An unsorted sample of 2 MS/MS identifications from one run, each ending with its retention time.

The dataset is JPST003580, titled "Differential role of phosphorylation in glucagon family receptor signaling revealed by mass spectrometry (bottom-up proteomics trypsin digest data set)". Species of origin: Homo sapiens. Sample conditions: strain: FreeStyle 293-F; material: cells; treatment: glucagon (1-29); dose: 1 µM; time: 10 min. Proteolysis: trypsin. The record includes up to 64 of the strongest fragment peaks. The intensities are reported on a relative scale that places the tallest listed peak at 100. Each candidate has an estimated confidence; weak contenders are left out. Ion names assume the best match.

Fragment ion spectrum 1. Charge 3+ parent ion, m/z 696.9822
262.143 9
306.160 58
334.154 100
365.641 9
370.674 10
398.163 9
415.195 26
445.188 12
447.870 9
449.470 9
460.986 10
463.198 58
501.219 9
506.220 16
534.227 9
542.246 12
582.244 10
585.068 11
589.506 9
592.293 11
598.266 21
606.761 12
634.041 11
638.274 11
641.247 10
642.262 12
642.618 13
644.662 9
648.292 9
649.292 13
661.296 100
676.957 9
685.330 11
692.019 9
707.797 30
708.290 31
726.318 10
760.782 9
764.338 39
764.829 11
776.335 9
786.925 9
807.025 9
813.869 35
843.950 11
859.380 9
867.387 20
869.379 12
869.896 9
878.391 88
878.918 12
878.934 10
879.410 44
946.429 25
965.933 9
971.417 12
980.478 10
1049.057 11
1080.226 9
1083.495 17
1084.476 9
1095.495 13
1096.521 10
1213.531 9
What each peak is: {"y6": 661.296, "y7": 776.335, "y9": 946.429, "y10": 1083.495, "y10^2+": 542.246, "y11^2+": 606.761, "y13^2+": 707.797, "y14^2+": 764.338, "y16^2+": 878.391, "y17^2+": 971.417, "b2": 334.154, "b3": 463.198, "b14^2+": 813.869, "y16-H2O^2+": 869.379, "b3-H2O": 445.188, "a2": 306.160, "WEV internal": 415.195}
Likeliest peptide: FWEVISDEHGIDPTGSYH (confidence 99%)
Eluted at 52.6 min

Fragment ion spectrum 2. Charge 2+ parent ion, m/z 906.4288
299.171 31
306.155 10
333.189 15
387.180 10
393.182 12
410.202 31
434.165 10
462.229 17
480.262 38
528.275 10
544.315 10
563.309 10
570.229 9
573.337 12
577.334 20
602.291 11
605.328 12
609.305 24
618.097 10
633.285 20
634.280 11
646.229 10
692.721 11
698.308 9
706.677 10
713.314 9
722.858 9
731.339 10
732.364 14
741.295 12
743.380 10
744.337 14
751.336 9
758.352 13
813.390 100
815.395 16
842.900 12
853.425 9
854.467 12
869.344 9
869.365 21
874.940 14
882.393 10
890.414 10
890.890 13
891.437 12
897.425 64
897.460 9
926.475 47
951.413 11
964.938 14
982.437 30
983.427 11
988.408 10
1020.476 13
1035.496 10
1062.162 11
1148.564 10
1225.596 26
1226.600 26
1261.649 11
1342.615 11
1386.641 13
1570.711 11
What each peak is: {"y2": 333.189, "y3": 480.262, "y4": 609.305, "y6": 813.390, "y7": 926.475, "y10": 1225.596, "y13": 1570.711, "b3": 299.171, "b4-NH3": 410.202, "b5-NH3": 570.229, "b7-NH3": 741.295, "b8-NH3": 869.365, "b9-NH3": 982.437, "p-H2O^2+": 897.425, "y10 iso1": 1226.600}
Likeliest peptide: QLGQC(cam)GNQIGFEFWK (confidence 99%)
Eluted at 59.2 min